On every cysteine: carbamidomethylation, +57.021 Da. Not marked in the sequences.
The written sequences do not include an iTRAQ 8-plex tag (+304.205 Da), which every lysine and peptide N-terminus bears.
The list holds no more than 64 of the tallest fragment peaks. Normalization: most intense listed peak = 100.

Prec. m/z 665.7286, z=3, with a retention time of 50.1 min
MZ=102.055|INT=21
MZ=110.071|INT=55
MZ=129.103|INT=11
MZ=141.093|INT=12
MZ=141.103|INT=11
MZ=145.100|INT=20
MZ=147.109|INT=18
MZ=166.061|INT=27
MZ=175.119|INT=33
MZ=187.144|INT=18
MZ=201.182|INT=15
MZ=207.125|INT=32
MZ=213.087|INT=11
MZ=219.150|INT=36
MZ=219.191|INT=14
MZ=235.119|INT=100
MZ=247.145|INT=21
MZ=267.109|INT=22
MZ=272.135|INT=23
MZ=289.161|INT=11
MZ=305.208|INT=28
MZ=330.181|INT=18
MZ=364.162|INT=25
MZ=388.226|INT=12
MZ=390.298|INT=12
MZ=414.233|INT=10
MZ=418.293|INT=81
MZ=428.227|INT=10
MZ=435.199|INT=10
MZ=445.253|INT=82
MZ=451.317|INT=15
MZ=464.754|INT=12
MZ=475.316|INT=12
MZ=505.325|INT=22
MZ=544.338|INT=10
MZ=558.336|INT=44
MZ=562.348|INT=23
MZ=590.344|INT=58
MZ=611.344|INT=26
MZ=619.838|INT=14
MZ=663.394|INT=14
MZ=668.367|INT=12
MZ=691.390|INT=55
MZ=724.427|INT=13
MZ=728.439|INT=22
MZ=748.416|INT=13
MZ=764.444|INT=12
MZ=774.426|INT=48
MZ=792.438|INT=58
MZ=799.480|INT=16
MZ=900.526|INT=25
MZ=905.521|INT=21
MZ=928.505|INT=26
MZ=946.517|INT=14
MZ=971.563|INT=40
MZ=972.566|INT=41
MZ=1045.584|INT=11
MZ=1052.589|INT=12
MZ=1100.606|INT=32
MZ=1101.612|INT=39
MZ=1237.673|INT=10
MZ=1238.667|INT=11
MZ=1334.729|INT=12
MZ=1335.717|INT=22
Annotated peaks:
- y1 +K, 451.317
- y2 +C, 611.344
- y3 +L, 724.427
- b2 +GL, 475.316
- b3 +D, 590.344
- b7, 946.517
- b8 +V, 1045.584
- b7-H2O, 928.505
- a3, 562.348
Sequences that fit:
#1 GLDPTGTVILLCK (90%)
Calculated mass: 1994.1696 Da
Intensity explained: 12%
Backbone bonds with an ion: 7 of 12
Probable second peptide in the scan: ISGETIFVTAPHEATAGIIGVNR (4+), giving y1 175.119, y2 289.161, y3 388.226, y4 445.253, b2 505.325, y5 558.336, b4 691.390, y7 728.439, b5 792.438, y8 799.480, y9 900.526, b6 905.521, y10 971.563, b7 1052.589, y11 1100.606

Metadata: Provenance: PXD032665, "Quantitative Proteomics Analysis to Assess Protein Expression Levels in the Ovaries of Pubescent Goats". Material from Capra hircus was analysed. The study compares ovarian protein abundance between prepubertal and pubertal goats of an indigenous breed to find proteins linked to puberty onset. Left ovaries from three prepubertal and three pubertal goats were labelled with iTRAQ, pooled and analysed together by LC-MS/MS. Sample conditions: strain: Anhui white goat; material: ovary; itraq mix: prepubertal and pubertal ovaries. The protease used was trypsin. Source instrument: Q Exactive HF.